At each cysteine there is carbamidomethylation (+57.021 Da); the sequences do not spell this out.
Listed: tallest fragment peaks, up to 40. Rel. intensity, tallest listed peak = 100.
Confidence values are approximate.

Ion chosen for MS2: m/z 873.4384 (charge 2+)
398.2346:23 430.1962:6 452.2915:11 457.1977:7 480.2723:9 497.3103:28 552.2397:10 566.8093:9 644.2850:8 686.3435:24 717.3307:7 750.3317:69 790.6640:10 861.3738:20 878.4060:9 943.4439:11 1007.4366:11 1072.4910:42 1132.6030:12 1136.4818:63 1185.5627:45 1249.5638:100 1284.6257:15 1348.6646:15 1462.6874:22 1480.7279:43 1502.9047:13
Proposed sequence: ALVNVLEEQPTEEM[Oxidation]K
Conf.: near certain, 99%
Modified residues: oxidation on M14
Formula: C74H124N18O28S
Theoretical neutral mass: 1744.8553 Da
Share of listed intensity explained: 67%
Backbone bonds with an ion: 8 of 14
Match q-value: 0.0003
Observed mass: 1744.862 Da
Assignments:
ion	m/z
y10	1249.5638
y6	750.3317
y9	1136.4818
y10-CH4SO	1185.5627
b5	497.3103
b4	398.2346
y12	1462.6874
y7-NH3	861.3738
y8-CH4SO	943.4439
y8	1007.4366
y4	552.2397
b5-NH3	480.2723
y7	878.4060
PTEE internal	457.1977

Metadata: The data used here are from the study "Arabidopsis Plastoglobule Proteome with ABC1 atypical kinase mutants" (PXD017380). Organism: Arabidopsis thaliana. Recorded for this sample: strain: Col-0; time: 2.5 weeks growth; medium: soil, 16 hour photoperiod. Peptides were produced with trypsin as the protease. Source instrument: Q Exactive.